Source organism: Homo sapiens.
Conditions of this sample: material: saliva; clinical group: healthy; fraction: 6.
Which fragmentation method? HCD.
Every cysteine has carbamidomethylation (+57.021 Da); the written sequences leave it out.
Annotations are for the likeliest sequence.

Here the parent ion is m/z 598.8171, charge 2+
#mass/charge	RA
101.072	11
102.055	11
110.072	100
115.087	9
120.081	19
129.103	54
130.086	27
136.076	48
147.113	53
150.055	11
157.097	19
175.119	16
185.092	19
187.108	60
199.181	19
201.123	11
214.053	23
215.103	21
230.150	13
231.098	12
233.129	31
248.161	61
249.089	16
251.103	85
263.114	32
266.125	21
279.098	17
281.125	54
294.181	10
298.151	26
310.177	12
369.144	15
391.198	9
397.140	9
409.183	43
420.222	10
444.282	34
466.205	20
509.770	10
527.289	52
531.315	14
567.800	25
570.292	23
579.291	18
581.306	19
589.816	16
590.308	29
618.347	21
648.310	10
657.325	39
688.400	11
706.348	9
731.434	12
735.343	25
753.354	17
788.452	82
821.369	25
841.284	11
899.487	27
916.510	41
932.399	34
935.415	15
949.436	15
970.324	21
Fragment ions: 101.072 = Imm-Q, 110.072 = Imm-H, 129.103 = y1-H2O+, 130.086 = y1-NH3+, 147.113 = y1+, 157.097 = internal SP-CO, 185.092 = internal SP, 201.123 = internal LS, 230.150 = y2-H2O+, 248.161 = y2+, 263.114 = b2-H2O+, 266.125 = internal HQ, 281.125 = b2+, 409.183 = b3+, 444.282 = y4+, 466.205 = b4+, 527.289 = y10++, 531.315 = y5+, 579.291 = b5+, 589.816 = precursor-H2O++, 590.308 = precursor-NH3++, 618.347 = y6+, 648.310 = b6-H2O+, 731.434 = y7+, 735.343 = b7-H2O+, 753.354 = b7+, 788.452 = y8+, 899.487 = y9-NH3+, 916.510 = y9+
Peptide call: [+42.0106]-THQGLSSPVTK - very high
Modified residues: acetylation on the N-terminus
Chemical formula: C51H85N15O18
Calculated mass: 1195.6197 Da
Share of listed intensity explained: 56%
Bonds covered: 9 of 10
Measured neutral mass: 1195.620 Da
Order not shown by the fragments: P8-V9